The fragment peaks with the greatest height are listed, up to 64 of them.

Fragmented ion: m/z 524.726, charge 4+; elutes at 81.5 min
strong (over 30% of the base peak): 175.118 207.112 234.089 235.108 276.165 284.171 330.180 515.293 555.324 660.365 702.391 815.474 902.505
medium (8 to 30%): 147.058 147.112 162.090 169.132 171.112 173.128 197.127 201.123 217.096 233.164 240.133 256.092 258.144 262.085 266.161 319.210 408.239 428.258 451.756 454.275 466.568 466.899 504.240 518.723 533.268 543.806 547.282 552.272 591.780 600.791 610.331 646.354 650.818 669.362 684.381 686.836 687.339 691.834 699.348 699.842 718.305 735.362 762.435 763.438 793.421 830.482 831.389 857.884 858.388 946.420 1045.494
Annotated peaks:
y1 +K: 147.112
y2 +H: 284.171
y5 +SEW[+31.9898]: 718.305
y6 +I: 831.389
y7 +D: 946.420
y8 +V: 1045.494
y9^2 +H: 591.780
y11^2 +SL: 691.834
b2 +SC[+71.0371]: 262.085
y2-18: 266.161
a2: 234.089
Best match: SC[+71.0371]C[+71.0371]DYSLHVDISEW[+31.9898]HK
Confidence: about even
Measured neutral mass: 2094.875 Da

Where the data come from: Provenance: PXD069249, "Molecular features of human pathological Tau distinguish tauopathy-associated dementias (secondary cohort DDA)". The origin of the sample is Homo sapiens. Digestion enzyme: trypsin. Mass spectrometer: Q Exactive HF. Fragmentation method: HCD.